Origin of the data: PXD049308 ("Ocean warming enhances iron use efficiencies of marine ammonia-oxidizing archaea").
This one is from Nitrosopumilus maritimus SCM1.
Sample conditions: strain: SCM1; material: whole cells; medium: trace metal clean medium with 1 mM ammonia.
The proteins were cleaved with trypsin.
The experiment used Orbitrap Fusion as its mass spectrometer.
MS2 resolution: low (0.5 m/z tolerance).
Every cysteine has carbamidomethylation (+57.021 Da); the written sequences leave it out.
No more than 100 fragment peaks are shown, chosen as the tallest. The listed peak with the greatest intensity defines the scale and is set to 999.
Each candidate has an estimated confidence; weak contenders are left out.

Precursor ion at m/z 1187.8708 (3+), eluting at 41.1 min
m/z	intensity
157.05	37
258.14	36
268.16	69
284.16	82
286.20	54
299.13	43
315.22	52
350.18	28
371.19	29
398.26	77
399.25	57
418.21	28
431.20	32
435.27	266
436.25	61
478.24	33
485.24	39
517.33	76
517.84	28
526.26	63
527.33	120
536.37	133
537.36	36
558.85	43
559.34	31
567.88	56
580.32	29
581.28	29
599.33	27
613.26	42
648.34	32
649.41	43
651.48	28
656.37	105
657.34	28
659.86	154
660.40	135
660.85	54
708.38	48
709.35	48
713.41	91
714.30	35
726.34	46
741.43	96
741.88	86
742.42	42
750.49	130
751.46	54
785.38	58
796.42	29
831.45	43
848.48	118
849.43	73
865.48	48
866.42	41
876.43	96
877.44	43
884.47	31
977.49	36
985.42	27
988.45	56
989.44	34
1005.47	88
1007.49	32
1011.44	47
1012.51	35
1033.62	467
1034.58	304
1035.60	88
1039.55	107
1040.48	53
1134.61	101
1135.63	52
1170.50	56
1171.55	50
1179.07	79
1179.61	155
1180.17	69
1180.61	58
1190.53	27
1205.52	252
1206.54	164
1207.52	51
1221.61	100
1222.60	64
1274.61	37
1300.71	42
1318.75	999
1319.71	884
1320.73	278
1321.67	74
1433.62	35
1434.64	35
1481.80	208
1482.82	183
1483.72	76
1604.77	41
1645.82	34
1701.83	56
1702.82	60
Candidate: EAPWNQSGDGYPMGLQEGYYPSTPADTLTPYR
Match probability: 99%
Modified residues: none
Elemental formula: C159H225N39O53S
Monoisotopic mass: 3560.5831 Da
Share of listed intensity explained: 60%
Bonds covered: 15 of 31
From protein: Glutamine synthetase (Nmar_1790, A9A3Y6)
Residues: 177-208
Residues whose order the peaks leave open: E1-Q6, S7-D9, G10-Y11, P12-M13, G14-E17, G18-Y19, P24-A25, P30-R32
Annotation:
| m/z | ion |
|---|---|
| 435.27 | y3 |
| 436.25 | y3 13C |
| 517.33 | y9^2 |
| 536.37 | y4 |
| 537.36 | y4 13C |
| 567.88 | y10^2 |
| 580.32 | b5-H2O |
| 581.28 | b5-NH3 |
| 649.41 | y5 |
| 659.86 | y12^2 |
| 708.38 | b6-H2O |
| 709.35 | b6-NH3 |
| 726.34 | b6 |
| 741.43 | y13^2 |
| 750.49 | y6 |
| 751.46 | y6 13C |
| 785.38 | a7 |
| 796.42 | b7-NH3 |
| 848.48 | y7-NH3 |
| 849.43 | y7-NH3 13C |
| 865.48 | y7 |
| 985.42 | b9 |
| 1033.62 | y9 |
| 1034.58 | y9 13C |
| 1134.61 | y10 |
| 1135.63 | y10 13C |
| 1179.07 | y21^2 |
| 1205.52 | b11 |
| 1206.54 | b11 13C |
| 1221.61 | y11 |
| 1222.60 | y11 13C |
| 1274.61 | a12 |
| 1300.71 | y12-H2O |
| 1318.75 | y12 |
| 1319.71 | y12 13C |
| 1433.62 | b13 |
| 1434.64 | b13 13C |
| 1481.80 | y13 |
| 1701.83 | y15 |
| 1702.82 | y15 13C |